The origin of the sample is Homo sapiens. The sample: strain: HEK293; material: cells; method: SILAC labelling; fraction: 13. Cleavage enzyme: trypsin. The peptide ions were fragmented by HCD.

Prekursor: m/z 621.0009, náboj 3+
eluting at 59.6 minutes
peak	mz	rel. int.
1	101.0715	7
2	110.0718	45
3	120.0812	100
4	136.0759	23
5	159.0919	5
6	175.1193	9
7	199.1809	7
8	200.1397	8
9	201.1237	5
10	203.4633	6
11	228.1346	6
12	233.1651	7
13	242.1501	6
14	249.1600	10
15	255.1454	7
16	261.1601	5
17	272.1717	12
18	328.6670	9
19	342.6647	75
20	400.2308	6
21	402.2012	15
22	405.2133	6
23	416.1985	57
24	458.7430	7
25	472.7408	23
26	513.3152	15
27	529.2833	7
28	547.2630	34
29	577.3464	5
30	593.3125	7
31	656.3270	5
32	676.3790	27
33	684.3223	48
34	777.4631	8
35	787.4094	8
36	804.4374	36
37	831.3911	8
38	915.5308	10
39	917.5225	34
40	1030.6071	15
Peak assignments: 120.08: imm(F), 342.66: b5++, 416.20: b6++, 684.32: b5, 110.07: imm(H), 804.44: y6, 547.26: b4, 917.52: y7, 676.38: y5, 472.74: b7++, 136.08: imm(Y), 1030.61: y8, 513.32: y4, 272.17: y2, 175.12: y1, 831.39: b6, 787.41: y6-NH3, 233.17: internal FL-CO, 101.07: imm(Q), 255.15: y2-NH3, 529.28: b8++, 593.31: b9++, 400.23: y3, 242.15: internal LQ, 405.21: internal LQY, 656.33: a5, 261.16: internal FL
First choice: RNFEHFLLQYLQPR
Estimated confidence: secure, 99%
Close rivals: none close
Matched intensity: 86% | Protein match: Mitochondrial tRNA-specific 2-thiouridylase 1 (TRMU, O75648) | Residues: 227-240 | Taxon: Homo sapiens | Precursor neutral mass: 1859.981 Da